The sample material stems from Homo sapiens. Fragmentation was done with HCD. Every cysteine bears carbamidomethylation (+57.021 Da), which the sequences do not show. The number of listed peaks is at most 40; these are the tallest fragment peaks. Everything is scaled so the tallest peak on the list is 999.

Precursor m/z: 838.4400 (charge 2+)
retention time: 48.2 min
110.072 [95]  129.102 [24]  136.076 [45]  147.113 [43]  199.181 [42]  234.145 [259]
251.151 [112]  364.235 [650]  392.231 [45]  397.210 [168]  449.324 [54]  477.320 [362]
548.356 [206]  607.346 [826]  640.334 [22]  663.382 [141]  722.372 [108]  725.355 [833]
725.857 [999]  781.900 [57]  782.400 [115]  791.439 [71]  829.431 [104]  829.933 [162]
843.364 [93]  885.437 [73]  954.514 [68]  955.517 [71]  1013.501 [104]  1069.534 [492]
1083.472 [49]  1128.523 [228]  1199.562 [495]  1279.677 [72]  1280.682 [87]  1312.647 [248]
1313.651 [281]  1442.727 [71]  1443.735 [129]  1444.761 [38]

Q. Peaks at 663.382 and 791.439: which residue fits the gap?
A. Between the peaks lies a gap of 128.057, matching glutamine (Q), for which the residue mass is 128.059.

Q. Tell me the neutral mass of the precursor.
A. Neutral mass: 1674.865 Da; formula: (m/z − 1.00728) × 2.

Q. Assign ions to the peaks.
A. 147.113: y1 +K, 234.145: y2 +S, 397.210: y3 +Y, 607.346: y5 +PL, 722.372: y6 +D, 885.437: y7 +Y, 1013.501: y8 +Q, 1128.523: y9 +D, 1199.562: y10 +A, 1312.647: y11 +L, 725.355: y12²⁺ +H, 781.900: y13²⁺ +L, 364.235: b3 +ILH, 477.320: b4 +L, 548.356: b5 +A, 663.382: b6 +D, 791.439: b7 +Q, 954.514: b8 +Y, 1069.534: b9 +D, 1279.677: b11 +PL, 640.334: b11²⁺, 1442.727: b12 +Y, 129.102: y1-H2O, 199.181: a2, 449.324: a4, 829.431: precursor-H2O²⁺, 829.933: precursor-NH3²⁺, 251.151: int LH, 110.072: immonium H, 136.076: immonium Y, 725.857: y12²⁺+i, 955.517: b8+i, 1280.682: b11+i, 1313.651: y11+i

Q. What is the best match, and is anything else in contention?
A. ILHLADQYDPLYSK
Certainty: 0.99
Close rivals: none

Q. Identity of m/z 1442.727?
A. m/z 1442.727: b12, the first 12 residues (ILHLADQYDPLY), charge 1+.

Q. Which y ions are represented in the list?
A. y1, y2, y3, y5, y6, y7, y8, y9, y10, y11, y12 and y13.

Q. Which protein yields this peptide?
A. Volume-regulated anion channel subunit LRRC8B (LRRC8B, Q6P9F7), residues 369 to 382.